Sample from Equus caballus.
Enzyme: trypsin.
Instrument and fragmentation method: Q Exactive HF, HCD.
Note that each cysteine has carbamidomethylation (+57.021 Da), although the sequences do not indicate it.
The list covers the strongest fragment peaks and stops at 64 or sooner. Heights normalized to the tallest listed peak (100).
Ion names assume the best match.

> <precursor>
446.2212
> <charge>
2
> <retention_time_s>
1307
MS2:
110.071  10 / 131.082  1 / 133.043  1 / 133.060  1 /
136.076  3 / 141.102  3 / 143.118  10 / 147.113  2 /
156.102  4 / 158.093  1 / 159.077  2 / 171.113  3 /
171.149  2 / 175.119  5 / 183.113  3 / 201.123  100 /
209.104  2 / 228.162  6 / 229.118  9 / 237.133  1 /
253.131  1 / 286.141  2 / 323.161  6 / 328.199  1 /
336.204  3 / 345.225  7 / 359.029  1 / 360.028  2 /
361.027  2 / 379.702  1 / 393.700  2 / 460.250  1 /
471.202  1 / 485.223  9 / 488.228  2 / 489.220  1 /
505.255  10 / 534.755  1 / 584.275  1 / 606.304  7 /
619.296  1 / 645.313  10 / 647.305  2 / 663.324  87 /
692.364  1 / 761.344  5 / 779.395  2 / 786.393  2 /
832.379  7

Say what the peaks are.
175.119: y1
345.225: y3
505.255: y4
253.131: y4^2
606.304: y5
663.324: y6
229.118: b2
286.141: b3
158.093: y1-NH3
328.199: y3-NH3
488.228: y4-NH3
645.313: y6-H2O
323.161: y6-H2O^2
379.702: y7-H2O^2
201.123: a2
131.082: int GT-CO
143.118: int IG-CO
159.077: int GT
171.113: int IG
133.043: C(cam) immonium

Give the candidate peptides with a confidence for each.
DIGTCGLR (prob. 99%)

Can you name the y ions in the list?
y1, y3, y4, y5 and y6.

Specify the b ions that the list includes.
b2 and b3.

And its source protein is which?
Beta/alpha-defensin C-terminal domain-containing protein (F6V4F0), residues 45 to 52.